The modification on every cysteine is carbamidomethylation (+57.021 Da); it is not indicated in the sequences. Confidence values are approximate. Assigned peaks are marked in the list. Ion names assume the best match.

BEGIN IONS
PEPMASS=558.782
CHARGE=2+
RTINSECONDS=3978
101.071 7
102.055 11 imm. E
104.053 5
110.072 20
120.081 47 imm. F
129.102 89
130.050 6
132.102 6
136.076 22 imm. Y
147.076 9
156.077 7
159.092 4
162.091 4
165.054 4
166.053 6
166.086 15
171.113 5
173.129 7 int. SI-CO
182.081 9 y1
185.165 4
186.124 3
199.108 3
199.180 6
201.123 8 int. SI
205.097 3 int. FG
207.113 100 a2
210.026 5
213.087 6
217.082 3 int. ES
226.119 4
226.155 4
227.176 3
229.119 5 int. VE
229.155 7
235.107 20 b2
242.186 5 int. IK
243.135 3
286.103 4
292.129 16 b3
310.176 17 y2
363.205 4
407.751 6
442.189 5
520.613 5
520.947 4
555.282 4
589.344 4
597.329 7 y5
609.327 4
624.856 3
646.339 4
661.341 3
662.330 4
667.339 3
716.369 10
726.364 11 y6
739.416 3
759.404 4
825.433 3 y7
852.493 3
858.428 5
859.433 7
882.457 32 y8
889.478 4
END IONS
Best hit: SFGVESSIKY
Match confidence: very high
Formula: C51H77N11O17 | Precursor neutral mass: 1115.549 Da | Order taken from the database: S1-F2, S6-I8

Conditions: The specimen is from Homo sapiens. Recorded for this sample: material: prefrontal cortex, sarkosyl-insoluble filament extract; clinical group: FTLD-TDP type C; extract: sarkosyl-insoluble, chymotrypsin digest; fraction: 3. enzyme=chymotrypsin. Acquisition: HCD on Q Exactive Plus.